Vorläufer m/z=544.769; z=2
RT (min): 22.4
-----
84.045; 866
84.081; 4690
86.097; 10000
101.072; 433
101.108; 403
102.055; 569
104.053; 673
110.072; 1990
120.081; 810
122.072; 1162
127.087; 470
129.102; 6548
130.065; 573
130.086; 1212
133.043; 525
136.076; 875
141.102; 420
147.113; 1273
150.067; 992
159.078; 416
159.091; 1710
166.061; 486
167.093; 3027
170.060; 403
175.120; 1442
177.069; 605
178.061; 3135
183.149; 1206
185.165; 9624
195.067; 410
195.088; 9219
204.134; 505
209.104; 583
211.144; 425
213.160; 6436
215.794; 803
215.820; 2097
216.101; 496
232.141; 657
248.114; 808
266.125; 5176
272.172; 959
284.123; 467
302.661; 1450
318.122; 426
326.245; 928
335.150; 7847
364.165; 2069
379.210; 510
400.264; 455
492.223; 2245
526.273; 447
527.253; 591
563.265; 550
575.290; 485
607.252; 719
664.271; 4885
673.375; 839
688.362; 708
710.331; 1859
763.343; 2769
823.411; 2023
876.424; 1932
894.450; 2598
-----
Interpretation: GHALFIDC[+57.0215]R
Confidence in the match: firm, 99%
Modified residues: carbamidomethylation on C8
Formula: C47H73N15O13S
Explained intensity: 41%
Bonds covered: 6 of 8
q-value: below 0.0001
From protein: Galactokinase (EmuJ_001142200, A0A068YNQ2)
Fragment matches: 86.097 -> imm. L/I; 195.088 -> b2; 335.150 -> y2; 266.125 -> b3; 167.093 -> a2; 894.450 -> y7; 823.411 -> y6; 110.072 -> imm. H; 710.331 -> y5; 175.120 -> y1; 120.081 -> imm. F; 248.114 -> b3-H2O; 209.104 -> internal-HA; 563.265 -> y4; 133.043 -> imm. C(cam); 379.210 -> b4; 526.273 -> b5; 318.122 -> y2-NH3

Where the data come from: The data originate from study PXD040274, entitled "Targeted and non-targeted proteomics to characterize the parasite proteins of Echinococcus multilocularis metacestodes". The sample under study is from Echinococcus multilocularis. Sample details: material: metacestode vesicle tissue; method: nanoLC C18, Q Exactive, data-dependent label-free. Digestion was done with trypsin. Precursors were fragmented using HCD.